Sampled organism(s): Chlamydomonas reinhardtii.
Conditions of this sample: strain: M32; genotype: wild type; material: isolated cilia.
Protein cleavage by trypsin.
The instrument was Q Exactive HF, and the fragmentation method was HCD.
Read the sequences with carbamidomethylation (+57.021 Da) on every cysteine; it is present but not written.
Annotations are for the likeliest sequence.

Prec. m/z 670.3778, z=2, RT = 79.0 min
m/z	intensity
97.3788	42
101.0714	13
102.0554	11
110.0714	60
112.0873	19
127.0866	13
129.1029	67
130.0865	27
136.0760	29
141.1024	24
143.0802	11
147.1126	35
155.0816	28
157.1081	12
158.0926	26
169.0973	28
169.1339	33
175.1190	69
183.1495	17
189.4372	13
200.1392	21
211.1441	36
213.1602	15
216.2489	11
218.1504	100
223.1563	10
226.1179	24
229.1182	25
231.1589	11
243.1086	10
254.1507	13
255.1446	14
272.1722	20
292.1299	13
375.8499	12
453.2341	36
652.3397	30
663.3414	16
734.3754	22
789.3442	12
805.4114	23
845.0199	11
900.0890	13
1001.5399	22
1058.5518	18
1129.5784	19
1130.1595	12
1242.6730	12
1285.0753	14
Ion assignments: y1 (175.12), y7 (663.34), y8 (734.38), y9 (805.41), y11 (1001.54), y12 (1058.55), y13 (1129.58), b2 (211.14), y1-H2O (157.11), y1-NH3 (158.09), a2 (183.15), int(PAG) (226.12), int(GPV) (254.15), imm(R-NH3) (112.09)
Peptide: LPAGPVAAATGATSR - 99%
Elemental formula: C57H98N18O19
Calculated monoisotopic mass: 1338.7256 Da
Error: +11.5 ppm
Matched intensity: 29%
Cleavages seen: 7 of 14
Organism: Chlamydomonas reinhardtii
Measured neutral mass: 1338.741 Da